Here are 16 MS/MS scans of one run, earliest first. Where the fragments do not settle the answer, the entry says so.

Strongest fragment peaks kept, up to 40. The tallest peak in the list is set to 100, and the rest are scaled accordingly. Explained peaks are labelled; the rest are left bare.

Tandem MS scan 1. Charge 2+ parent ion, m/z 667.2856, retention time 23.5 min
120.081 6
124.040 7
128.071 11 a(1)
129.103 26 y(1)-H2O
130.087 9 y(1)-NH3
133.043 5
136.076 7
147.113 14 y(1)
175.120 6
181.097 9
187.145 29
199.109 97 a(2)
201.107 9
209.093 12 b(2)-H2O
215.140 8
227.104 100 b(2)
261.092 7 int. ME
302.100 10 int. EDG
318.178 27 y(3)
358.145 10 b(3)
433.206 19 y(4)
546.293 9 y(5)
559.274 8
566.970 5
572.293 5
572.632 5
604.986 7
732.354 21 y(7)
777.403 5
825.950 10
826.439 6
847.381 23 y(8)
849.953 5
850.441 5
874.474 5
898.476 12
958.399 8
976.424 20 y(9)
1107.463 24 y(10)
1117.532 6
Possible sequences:
- [Delta:H(2)C(2)]-EAMEDGEIDGNK	0.85
PTMs: an acetaldehyde adduct on the N-terminus; Calculated monoisotopic mass: 1332.5504 Da; Neutral mass: 1332.557 Da

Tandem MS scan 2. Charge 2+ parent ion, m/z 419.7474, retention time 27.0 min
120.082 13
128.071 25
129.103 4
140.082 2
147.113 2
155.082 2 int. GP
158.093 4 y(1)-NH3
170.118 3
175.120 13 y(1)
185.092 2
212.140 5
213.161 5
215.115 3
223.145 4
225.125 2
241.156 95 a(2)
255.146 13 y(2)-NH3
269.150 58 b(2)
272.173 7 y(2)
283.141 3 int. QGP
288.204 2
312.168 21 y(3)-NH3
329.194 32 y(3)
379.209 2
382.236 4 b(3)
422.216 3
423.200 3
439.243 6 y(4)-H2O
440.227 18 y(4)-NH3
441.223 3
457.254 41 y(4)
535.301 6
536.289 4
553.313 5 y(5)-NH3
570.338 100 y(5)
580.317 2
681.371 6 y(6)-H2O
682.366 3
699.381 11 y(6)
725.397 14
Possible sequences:
- [Delta:H(2)C(2)]-LELQGPR	0.90
PTMs: an acetaldehyde adduct on the N-terminus; Calculated monoisotopic mass: 837.4709 Da; Neutral mass: 837.480 Da

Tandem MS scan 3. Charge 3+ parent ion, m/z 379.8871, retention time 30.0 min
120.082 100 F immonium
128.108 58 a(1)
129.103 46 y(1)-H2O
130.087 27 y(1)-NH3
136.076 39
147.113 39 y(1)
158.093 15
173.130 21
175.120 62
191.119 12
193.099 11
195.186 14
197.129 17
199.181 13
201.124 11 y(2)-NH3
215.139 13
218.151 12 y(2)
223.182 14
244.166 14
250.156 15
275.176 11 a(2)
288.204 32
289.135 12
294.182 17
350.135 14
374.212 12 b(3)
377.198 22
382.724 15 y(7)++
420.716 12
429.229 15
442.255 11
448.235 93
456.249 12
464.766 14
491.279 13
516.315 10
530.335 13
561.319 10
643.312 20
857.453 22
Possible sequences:
- [Acetyl]-IFAPNHVVAK	0.35
Neutral mass: 1136.639 Da

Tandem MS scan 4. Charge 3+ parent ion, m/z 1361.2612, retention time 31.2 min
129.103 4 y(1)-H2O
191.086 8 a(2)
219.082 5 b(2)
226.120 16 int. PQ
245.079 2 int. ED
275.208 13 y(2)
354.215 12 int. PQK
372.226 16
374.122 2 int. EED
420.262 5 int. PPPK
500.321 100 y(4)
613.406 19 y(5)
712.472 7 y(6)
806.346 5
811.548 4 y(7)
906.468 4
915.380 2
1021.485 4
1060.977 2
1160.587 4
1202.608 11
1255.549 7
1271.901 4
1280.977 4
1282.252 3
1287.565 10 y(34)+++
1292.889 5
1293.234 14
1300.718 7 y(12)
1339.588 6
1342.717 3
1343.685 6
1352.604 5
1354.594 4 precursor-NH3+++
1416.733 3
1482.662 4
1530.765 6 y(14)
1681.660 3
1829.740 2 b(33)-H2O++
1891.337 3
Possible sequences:
- M[Oxidation]APPPKEVEEDSEDEEMSEDEEDDSSGEEVVIPQKK with an M+3 precursor	0.55
- MAPPPKEVEEDSEDEEM[Oxidation]SEDEEDDSSGEEVVIPQKK with an M+3 precursor	0.05
These differ only in where the modification sits.
Neutral mass: 4080.762 Da (M+3 peak)

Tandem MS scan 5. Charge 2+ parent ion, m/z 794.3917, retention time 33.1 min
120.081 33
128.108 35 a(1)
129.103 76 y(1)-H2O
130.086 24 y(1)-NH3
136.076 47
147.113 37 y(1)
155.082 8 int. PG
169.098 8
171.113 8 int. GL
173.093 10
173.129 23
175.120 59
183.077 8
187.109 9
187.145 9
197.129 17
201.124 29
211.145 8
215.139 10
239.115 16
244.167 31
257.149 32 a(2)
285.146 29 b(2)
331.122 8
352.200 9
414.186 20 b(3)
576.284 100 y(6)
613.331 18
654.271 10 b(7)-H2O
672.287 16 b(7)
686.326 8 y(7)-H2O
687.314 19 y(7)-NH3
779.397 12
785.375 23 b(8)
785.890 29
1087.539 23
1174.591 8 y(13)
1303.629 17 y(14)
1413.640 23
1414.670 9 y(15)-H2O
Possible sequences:
- [Acetyl]-LEESGGGLVQPGGSMK	0.40
Neutral mass: 1586.769 Da

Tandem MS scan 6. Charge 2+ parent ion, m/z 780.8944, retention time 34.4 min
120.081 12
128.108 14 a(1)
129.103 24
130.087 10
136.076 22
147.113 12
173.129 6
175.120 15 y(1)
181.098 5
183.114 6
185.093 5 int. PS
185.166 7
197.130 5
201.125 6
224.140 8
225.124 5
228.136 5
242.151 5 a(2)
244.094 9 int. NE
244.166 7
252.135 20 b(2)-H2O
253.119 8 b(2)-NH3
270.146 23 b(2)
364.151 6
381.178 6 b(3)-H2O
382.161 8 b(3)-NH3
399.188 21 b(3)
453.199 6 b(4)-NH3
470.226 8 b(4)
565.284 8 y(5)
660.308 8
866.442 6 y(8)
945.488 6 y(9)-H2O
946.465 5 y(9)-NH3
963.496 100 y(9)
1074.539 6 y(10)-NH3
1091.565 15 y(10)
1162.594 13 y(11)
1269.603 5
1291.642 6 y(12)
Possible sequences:
- [Acetyl]-LNEAQPSTIATSMR	0.55
Neutral mass: 1559.774 Da

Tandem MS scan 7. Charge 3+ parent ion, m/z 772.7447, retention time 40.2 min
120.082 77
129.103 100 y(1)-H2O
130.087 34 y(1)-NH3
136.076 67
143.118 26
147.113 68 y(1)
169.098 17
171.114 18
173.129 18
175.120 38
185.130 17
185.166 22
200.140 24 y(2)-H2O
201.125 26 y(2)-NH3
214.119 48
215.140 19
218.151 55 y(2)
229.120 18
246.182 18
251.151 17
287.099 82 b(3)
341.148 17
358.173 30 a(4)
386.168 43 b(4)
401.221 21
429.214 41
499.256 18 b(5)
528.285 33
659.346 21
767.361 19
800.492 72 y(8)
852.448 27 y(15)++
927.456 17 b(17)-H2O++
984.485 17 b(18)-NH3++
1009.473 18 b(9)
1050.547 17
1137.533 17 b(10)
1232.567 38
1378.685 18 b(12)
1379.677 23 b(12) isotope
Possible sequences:
- DGNVLLHEMQIQHPTASLIAK with an M+1 precursor	0.85
PTMs: none; Calculated monoisotopic mass: 2314.2104 Da; Neutral mass: 2315.212 Da (M+1 peak)

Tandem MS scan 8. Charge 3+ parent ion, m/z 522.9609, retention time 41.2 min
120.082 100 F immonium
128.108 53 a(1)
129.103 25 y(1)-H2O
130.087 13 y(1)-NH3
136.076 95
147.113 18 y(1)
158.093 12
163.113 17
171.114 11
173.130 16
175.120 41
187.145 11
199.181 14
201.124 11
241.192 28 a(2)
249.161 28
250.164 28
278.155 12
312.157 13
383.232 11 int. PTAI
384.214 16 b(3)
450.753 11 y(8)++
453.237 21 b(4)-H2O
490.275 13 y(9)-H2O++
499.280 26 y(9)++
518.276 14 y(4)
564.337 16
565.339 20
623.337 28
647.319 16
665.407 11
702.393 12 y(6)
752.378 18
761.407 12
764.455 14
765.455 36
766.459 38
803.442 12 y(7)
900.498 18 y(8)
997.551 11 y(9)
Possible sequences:
- [Acetyl]-LLDSVPPTAISHFK	0.90
PTMs: acetylation on the N-terminus; Calculated monoisotopic mass: 1565.8453 Da; Neutral mass: 1565.861 Da

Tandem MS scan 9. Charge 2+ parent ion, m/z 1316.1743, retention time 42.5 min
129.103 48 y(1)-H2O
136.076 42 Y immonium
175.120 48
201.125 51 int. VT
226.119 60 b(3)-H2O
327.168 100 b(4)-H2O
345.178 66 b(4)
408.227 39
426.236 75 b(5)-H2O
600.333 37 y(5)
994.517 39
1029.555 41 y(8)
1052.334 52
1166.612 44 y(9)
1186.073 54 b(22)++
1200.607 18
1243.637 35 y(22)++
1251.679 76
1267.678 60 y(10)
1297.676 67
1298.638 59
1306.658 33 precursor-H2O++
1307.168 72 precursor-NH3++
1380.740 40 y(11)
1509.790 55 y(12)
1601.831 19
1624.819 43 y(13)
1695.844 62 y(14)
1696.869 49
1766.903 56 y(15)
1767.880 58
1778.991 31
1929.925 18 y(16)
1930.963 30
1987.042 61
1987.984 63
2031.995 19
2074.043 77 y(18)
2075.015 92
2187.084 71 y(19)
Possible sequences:
- GSVTVLSGYAADEITHC[Carbamidomethyl]IRPQDIK with an M+1 precursor	0.99
PTMs: carbamidomethylation on C17; Calculated monoisotopic mass: 2629.3170 Da; Neutral mass: 2630.334 Da (M+1 peak)

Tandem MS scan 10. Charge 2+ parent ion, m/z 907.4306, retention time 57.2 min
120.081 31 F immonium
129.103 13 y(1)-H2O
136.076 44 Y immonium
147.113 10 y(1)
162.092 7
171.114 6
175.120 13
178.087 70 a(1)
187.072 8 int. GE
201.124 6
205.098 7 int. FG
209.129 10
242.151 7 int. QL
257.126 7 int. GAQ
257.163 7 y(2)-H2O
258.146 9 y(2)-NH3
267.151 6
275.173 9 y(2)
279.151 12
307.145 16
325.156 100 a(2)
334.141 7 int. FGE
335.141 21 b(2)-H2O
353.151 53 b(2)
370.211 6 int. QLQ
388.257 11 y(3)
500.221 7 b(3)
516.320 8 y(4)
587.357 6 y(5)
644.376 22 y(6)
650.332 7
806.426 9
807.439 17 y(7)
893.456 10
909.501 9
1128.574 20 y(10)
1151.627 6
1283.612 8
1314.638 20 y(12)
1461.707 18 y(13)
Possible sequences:
- [Acetyl]-YFFGEGYTYGAQLQK	0.80
Neutral mass: 1812.847 Da

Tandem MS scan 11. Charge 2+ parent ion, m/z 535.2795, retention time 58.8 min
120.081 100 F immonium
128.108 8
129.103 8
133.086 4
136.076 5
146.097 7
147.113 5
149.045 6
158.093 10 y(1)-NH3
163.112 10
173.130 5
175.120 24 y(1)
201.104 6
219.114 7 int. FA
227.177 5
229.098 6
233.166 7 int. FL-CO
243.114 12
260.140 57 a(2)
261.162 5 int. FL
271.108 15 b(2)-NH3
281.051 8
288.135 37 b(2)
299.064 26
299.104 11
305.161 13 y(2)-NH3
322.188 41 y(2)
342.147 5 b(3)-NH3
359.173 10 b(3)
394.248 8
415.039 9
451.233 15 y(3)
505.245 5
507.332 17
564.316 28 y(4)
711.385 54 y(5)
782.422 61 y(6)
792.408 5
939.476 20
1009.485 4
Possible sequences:
- [Delta:H(2)C(2)]-NFAFLEFR	0.70
Neutral mass: 1068.544 Da

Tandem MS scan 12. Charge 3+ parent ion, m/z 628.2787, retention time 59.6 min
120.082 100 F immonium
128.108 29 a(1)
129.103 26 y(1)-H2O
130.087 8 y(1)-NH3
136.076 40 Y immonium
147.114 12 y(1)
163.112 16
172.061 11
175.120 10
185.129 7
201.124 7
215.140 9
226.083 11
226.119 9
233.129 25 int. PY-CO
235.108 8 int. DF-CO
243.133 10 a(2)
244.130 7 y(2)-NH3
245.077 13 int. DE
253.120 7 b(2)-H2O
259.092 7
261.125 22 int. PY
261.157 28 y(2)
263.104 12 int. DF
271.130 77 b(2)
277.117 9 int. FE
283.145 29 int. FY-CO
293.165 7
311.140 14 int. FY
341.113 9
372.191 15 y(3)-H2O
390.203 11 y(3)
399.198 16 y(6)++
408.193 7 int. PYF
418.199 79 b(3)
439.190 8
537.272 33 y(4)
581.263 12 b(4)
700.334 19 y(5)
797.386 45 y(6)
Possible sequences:
- [Acetyl]-IDFYFDENPYFENK	0.90
PTMs: acetylation on the N-terminus; Calculated monoisotopic mass: 1881.8097 Da; Neutral mass: 1881.814 Da

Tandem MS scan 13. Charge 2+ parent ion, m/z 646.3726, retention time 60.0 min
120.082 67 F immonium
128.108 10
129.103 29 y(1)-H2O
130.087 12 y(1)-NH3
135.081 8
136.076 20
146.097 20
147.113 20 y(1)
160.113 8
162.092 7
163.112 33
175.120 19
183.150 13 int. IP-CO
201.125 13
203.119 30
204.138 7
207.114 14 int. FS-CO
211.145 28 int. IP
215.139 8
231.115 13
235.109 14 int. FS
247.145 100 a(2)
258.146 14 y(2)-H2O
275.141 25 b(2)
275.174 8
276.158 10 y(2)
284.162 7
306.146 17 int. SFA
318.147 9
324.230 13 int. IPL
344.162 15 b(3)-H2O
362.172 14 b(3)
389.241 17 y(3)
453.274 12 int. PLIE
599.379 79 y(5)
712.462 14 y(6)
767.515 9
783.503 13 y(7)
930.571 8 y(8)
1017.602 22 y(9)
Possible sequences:
- [Delta:H(2)C(2)]-TFSFAIPLIEK	0.80
Neutral mass: 1290.731 Da

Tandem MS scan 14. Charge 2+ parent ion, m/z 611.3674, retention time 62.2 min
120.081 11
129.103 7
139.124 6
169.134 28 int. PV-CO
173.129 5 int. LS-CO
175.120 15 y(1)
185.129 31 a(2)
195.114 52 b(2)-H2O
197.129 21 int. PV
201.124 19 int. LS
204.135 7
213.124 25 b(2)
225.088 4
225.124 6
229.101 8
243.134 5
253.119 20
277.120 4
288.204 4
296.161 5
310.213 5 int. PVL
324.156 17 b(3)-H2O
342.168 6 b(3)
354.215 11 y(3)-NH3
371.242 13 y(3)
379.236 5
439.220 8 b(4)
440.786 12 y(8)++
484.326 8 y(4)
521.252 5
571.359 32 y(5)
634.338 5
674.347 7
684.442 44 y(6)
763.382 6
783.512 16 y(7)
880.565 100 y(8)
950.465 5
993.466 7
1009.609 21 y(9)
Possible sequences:
- [Delta:H(2)C(2)]-VSEPVLSLPVR	0.85
PTMs: an acetaldehyde adduct on the N-terminus; Calculated monoisotopic mass: 1220.7129 Da; Neutral mass: 1220.720 Da

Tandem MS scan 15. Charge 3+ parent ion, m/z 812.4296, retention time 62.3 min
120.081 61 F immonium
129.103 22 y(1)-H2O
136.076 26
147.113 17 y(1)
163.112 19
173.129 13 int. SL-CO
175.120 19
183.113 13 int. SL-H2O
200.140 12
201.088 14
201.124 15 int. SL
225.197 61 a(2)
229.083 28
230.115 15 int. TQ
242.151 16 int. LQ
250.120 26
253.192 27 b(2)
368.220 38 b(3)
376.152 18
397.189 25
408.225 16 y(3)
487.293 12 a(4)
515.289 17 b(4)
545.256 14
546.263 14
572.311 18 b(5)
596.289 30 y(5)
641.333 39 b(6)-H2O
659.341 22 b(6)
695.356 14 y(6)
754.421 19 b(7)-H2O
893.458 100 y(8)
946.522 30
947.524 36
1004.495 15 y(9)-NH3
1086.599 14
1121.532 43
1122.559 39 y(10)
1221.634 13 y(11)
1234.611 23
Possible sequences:
- [Delta:H(2)C(2)]-LLDFGSLSNLQVTQPTVGMNFK	0.90
PTMs: an acetaldehyde adduct on the N-terminus; Calculated monoisotopic mass: 2434.2566 Da; Neutral mass: 2434.267 Da

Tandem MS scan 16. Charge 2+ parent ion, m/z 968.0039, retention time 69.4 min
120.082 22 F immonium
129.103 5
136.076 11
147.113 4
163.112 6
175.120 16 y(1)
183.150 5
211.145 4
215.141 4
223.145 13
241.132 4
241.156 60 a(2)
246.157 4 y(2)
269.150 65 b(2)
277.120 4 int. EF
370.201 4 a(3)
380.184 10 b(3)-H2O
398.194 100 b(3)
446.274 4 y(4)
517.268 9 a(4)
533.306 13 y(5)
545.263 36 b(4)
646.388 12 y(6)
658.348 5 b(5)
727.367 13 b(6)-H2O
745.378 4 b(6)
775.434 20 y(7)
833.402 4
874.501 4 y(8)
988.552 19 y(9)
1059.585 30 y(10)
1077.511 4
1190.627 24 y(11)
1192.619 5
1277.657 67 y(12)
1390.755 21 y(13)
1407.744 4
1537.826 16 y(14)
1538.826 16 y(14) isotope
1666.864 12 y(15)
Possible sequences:
- [Delta:H(2)C(2)]-ELEFLSMANVELSSLAR	0.90
PTMs: an acetaldehyde adduct on the N-terminus; Calculated monoisotopic mass: 1933.9819 Da; Neutral mass: 1933.993 Da

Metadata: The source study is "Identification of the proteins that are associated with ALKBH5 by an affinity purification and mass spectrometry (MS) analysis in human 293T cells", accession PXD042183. The origin of the sample is Homo sapiens. The sample: strain: HEK293T; material: nuclear extract; genotype: overexpression of HA-tagged ALKBH5; treatment: anti-HA affinity purification (bait HA-ALKBH5); medium: DMEM with 10% fetal bovine serum; extract: anti-HA immunoprecipitate, in-gel. The protein sample was treated with trypsin for digestion. Acquisition: HCD on Q Exactive.